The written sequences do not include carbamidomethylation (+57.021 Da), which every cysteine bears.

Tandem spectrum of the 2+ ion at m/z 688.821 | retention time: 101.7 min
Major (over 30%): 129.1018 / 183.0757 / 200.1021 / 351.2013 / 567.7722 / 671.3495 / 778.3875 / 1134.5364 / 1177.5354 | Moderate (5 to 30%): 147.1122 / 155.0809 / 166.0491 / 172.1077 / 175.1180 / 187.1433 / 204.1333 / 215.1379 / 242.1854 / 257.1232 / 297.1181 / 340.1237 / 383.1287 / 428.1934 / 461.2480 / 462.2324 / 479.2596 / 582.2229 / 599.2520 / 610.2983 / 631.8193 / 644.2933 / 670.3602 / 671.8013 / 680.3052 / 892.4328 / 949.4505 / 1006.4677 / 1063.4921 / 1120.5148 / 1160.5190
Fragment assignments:
- 147.1122: y(1) +K
- 204.1333: y(2) +G
- 351.2013: y(3) +F
- 479.2596: y(4) +Q
- 610.2983: y(5) +M
- 778.3875: y(7) +PA
- 892.4328: y(8) +N
- 949.4505: y(9) +G
- 1006.4677: y(10) +G
- 1063.4921: y(11) +G
- 1120.5148: y(12) +G
- 1177.5354: y(13) +G
- 200.1021: b(2) +AQ
- 257.1232: b(3) +G
- 599.2520: b(8)
- 129.1018: y(1)-H2O
- 461.2480: y(4)-H2O
- 462.2324: y(4)-NH3
- 1160.5190: y(13)-NH3
- 183.0757: b(2)-NH3
- 297.1181: b(4)-NH3
- 582.2229: b(8)-NH3
- 172.1077: a(2)
- 680.3052: parent-NH3(2+)
- 428.1934: int PAMQ
Best match: AQGGGGGNPAMQFGK, probability 99%
Theoretical neutral mass: 1375.6303 Da
Intensity explained: 69%
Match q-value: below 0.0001
Neutral mass: 1375.627 Da
Order not shown by the fragments: A1-Q2, P9-A10

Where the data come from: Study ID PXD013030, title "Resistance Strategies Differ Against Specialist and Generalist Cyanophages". Conditions of this sample: organism: Synechococcus; treatment: cyanophage infection. Proteins were cut into peptides with trypsin. Instrument = Q Exactive; fragmentation = HCD.